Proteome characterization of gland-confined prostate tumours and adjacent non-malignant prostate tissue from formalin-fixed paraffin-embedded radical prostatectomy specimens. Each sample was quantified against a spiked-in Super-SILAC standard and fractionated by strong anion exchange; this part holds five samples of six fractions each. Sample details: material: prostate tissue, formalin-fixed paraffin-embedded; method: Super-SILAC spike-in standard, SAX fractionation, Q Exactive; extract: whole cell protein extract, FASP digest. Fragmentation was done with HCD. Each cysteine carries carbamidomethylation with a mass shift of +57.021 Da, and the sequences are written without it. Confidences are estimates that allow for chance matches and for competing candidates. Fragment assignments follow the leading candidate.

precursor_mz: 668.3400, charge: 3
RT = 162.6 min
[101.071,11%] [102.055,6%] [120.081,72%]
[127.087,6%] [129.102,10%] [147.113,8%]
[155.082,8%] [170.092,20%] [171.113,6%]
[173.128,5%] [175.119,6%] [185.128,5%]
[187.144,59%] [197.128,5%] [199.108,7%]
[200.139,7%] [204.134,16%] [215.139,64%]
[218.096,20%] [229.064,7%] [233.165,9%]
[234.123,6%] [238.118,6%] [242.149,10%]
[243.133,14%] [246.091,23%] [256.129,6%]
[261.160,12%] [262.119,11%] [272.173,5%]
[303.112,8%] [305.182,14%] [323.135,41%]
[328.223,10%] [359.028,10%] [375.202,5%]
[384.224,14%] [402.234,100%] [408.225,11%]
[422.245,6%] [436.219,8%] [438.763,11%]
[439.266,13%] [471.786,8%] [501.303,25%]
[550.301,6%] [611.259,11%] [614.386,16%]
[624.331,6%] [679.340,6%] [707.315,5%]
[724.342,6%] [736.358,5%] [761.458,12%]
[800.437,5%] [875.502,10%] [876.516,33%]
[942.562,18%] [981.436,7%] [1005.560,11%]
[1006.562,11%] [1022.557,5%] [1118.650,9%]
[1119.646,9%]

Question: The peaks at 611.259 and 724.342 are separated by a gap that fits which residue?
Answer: The two peaks differ by 113.083; this matches leucine or isoleucine (L/I), residue mass 113.084.

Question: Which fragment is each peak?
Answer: 101.071 -> immonium Q | 102.055 -> immonium E | 120.081 -> immonium F | 127.087 -> internal-GP-CO | 129.102 -> y(1)-H2O | 147.113 -> y(1) | 155.082 -> internal-GP | 171.113 -> internal-GL | 197.128 -> internal-VP | 199.108 -> internal-PT | 204.134 -> y(2) | 218.096 -> a(2) | 229.064 -> b(2)-NH3 | 233.165 -> internal-FI-CO | 234.123 -> internal-FN-CO | 238.118 -> internal-PTG-H2O | 242.149 -> y(5)-H2O++ | 246.091 -> b(2) | 256.129 -> internal-PTG | 261.160 -> internal-FI | 262.119 -> internal-FN | 303.112 -> b(3) | 305.182 -> y(3) | 375.202 -> internal-NFI | 384.224 -> y(4)-H2O | 402.234 -> y(4) | 501.303 -> y(5) | 550.301 -> internal-PPGGLQ | 611.259 -> b(7) | 614.386 -> y(6) | 707.315 -> b(8)-NH3 | 724.342 -> b(8) | 761.458 -> y(7) | 875.502 -> y(8) | 981.436 -> b(10) | 1022.557 -> y(9)

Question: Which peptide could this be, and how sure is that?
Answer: NMGPPGGLQEFNFIVPTGK (0.99)
Likely also present: TLIEPFTLLASK, 2+, precursor 666.89. Ions: 215.139 -> b(2) | 328.223 -> b(3) | 876.516 -> y(8) | 1005.560 -> y(9) | 1118.650 -> y(10)